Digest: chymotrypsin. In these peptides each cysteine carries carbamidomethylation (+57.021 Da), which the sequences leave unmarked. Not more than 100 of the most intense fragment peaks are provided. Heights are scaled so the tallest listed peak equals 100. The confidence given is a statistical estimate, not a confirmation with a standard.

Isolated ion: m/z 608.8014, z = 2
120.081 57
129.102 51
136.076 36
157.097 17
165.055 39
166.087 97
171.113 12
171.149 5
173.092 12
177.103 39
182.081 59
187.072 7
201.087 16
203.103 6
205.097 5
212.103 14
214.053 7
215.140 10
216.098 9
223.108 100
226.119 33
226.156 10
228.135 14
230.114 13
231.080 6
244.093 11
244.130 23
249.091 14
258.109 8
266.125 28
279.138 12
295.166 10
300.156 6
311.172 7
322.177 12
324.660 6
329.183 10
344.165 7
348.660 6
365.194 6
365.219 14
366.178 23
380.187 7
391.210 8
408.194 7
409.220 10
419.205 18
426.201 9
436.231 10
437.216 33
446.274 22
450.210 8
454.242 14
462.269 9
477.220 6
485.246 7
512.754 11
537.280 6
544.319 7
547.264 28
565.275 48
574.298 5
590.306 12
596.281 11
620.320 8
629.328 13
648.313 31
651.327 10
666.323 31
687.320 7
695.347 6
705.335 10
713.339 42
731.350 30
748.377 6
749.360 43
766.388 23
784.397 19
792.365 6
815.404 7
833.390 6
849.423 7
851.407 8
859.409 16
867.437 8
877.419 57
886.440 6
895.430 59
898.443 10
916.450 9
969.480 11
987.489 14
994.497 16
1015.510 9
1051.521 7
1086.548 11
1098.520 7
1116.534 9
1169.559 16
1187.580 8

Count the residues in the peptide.
11 residues long.

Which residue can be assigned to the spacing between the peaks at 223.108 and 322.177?
The separation is 99.069, consistent with valine (V) at residue mass 99.068.

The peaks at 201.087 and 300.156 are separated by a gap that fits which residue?
The step is 99.069; valine (V) has residue mass 99.068 and matches it.

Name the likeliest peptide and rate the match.
EAVHQTTQVGF
Assignment confidence: confident

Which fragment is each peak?
y1: 166.087
y2: 223.108
y3: 322.177
b2: 201.087
b3: 300.156
b4: 437.216
b5: 565.275
b6: 666.323
b8: 895.430
b9: 994.497
b10: 1051.521
y2-H2O: 205.097
b4-H2O: 419.205
b5-H2O: 547.264
b6-H2O: 648.313
b6-H2O++: 324.660
b7-H2O: 749.360
b8-H2O: 877.419
a2: 173.092
a4: 409.220
a5: 537.280
a8: 867.437
int TQV-H2O: 311.172
int TQV: 329.183
int VHQ: 365.194
int AVHQ: 436.231
imm F: 120.081